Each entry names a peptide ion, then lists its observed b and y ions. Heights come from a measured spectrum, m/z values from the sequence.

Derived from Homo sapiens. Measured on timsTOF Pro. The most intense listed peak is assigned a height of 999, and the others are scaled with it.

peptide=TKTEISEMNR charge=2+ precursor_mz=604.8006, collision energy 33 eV
230.150 53 b2
289.162 14 y2
331.198 47 b3
420.202 45 y3
460.240 68 b4
549.245 78 y4
573.324 51 b5
636.277 359 y5
660.356 20 b6
749.361 360 y6
789.399 14 b7
878.404 360 y7
920.439 11 b8
979.451 999 y8
1034.482 11 b9
1107.546 7 y9

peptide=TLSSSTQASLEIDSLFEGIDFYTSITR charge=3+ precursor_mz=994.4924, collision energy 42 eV
389.203 649 b4
577.330 649 y5
740.394 566 y6
824.914 968 y14 2+
863.411 731 b9
882.428 505 y15 2+
887.462 721 y7
976.495 782 b10
1002.489 680 y8
1003.491 700 y17 2+
1115.573 906 y9
1172.595 278 y10
1301.637 494 y11
1448.706 999 y12
1648.822 103 y14

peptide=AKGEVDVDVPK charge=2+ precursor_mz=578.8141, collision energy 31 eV
244.166 999 y2
343.234 828 y3
458.261 879 y4
485.272 162 b5
557.329 504 y5
600.299 359 b6
672.356 615 y6
771.425 410 y7
814.394 435 b8
913.463 785 b9
957.489 777 y9
1085.584 410 y10

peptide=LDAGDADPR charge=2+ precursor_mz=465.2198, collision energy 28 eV
229.118 579 b2
272.172 601 y2
300.155 530 b3
458.236 458 y4
472.204 530 b5
543.241 110 b6
573.263 464 y5
630.284 640 y6
658.268 420 b7
701.321 999 y7
816.348 508 y8

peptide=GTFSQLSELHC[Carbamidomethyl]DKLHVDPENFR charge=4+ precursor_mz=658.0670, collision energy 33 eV
331.666 236 y5 2+
393.177 119 b4
436.230 114 y3
507.244 220 y8 2+
521.235 189 b5
565.273 191 y4
634.320 83 b6
662.326 999 y5
685.347 138 y11 2+
765.362 223 y12 2+
777.353 140 y6
833.891 125 y13 2+
876.421 98 y7
877.420 93 b15 2+
890.433 40 y14 2+
954.955 95 y15 2+
984.468 51 b17 2+
998.471 248 y16 2+
1013.480 157 y8
1055.013 121 y17 2+
1126.564 83 y9

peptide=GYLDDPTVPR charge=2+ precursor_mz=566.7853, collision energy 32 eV
221.092 74 b2
272.172 148 y2
334.176 122 b3
371.240 209 y3
449.203 72 b4
472.288 68 y4
564.230 30 b5
569.341 999 y5
684.367 142 y6
762.330 56 b7
799.394 339 y7
861.399 50 b8
912.479 132 y8

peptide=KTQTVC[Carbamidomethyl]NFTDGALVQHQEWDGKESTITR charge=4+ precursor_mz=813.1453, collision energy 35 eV
389.251 693 y3
446.248 999 y8 2+
459.256 580 b4
490.237 637 b8 2+
490.298 475 y4
503.762 986 y9 2+
558.325 618 b5
596.801 580 y10 2+
626.785 450 b11 2+
662.304 756 b12 2+
706.373 618 y6
718.355 500 b6
718.846 599 b13 2+
793.882 437 y13 2+
832.398 406 b7
832.409 137 b15 2+
857.911 712 y14 2+
891.489 56 y8
900.939 575 b16 2+
907.445 150 y15 2+
963.987 593 y16 2+
979.467 306 b8
1006.516 575 y9
1028.016 400 y18 2+
1085.530 887 y19 2+
1136.054 493 y20 2+
1180.042 418 b20 2+
1192.596 56 y10
1266.609 624 y22 2+
1436.684 462 b13

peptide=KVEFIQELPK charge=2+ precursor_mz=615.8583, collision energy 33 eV
244.166 681 y2
357.213 413 b3
357.250 151 y3
486.292 647 y4
504.282 363 b4
614.351 625 y5
617.366 999 b5
727.435 396 y6
745.424 218 b6
874.467 524 b7
874.503 664 y7
987.551 374 b8
1003.546 569 y8
1102.614 257 y9

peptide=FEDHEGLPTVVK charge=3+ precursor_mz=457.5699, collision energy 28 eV
246.181 319 y2
345.250 298 y3
392.145 80 b3
446.297 434 y4
490.282 284 y9 2+
529.204 312 b4
543.350 902 y5
658.247 142 b5
713.456 302 y7
715.268 999 b6
828.352 246 b7
1026.453 208 b9